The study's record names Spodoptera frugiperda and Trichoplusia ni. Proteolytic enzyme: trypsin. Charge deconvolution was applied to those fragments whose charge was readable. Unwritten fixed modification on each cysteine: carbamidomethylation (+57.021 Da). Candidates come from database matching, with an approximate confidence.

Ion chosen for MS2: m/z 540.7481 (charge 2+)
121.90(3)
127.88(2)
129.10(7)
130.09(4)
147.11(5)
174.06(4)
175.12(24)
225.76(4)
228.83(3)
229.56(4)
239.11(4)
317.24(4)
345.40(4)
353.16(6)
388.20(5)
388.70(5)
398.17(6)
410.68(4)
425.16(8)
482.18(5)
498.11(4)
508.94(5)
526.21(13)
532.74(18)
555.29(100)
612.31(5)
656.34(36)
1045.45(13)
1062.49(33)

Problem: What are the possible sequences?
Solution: [+42.0106]-MNHTPAPDR, 0.99

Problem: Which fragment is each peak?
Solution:
b1	174.06
y1	175.12
int. HT	239.11
int. NHT	353.16
y7-H2O++	388.20
b3	425.16
b4	526.21
y5	555.29
y6	656.34

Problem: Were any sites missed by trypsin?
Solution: No missed sites.